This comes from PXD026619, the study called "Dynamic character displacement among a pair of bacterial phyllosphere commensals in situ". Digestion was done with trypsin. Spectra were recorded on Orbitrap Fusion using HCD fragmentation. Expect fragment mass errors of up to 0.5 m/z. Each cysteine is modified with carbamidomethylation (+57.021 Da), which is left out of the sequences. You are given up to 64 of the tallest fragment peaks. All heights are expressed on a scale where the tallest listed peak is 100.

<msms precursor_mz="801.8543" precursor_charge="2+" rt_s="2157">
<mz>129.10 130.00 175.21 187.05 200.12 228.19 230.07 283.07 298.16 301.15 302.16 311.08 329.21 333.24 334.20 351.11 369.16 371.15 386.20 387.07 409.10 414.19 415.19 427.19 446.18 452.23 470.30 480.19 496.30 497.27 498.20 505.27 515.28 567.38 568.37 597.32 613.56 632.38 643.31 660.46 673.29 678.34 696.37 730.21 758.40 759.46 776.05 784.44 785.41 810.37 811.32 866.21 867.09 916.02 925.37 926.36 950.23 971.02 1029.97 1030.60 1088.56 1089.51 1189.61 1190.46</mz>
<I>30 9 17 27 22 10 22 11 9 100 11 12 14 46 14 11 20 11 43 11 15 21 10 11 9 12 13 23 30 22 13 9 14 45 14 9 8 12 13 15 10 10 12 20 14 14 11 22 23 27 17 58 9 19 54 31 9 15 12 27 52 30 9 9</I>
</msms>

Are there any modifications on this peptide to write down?
Negative.

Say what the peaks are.
175.21 y1, 187.05 b2, 283.07 b3-H2O, 301.15 b3, 333.24 y3, 386.20 a4, 414.19 b4, 496.30 y4, 515.28 b5, 567.38 y5, 568.37 y5 isotope, 678.34 b6, 696.37 y6, 810.37 y7, 811.32 y7 isotope, 925.37 y8, 926.36 y8 isotope, 1088.56 y9, 1189.61 y10, 1190.46 y10 isotope

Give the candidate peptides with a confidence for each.
ADNLTYDNEAYGTR 0.99

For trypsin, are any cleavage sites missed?
It has none.

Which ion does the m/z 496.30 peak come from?
The ion observed at m/z 496.30 is y4. It represents the last 4 residues (YGTR), charge 1+.

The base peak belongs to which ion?
The ion observed at m/z 301.15 is b3. It represents the first 3 residues (ADN), charge 1+.